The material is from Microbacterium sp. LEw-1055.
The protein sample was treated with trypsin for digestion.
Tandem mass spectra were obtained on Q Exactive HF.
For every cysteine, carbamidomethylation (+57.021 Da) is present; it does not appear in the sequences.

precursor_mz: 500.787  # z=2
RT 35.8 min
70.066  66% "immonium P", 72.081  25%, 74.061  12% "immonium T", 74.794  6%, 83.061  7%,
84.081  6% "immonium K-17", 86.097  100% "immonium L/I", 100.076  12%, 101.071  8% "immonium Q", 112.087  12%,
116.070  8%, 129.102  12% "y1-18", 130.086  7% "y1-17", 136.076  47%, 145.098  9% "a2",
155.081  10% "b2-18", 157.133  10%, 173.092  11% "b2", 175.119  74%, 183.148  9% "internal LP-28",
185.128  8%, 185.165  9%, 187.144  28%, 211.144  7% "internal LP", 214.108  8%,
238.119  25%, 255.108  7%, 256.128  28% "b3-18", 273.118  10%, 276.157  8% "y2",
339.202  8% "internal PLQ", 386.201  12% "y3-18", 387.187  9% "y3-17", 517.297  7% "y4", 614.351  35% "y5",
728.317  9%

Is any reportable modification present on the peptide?
The answer is no.

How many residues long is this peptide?
Number of residues: 9.

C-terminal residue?
The residue is lysine (K).

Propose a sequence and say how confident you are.
ATTLPLQEK - 98%

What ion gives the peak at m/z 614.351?
The identity of the m/z 614.351 peak is y5: the last 5 residues (PLQEK), charge 1+.

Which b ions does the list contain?
b2.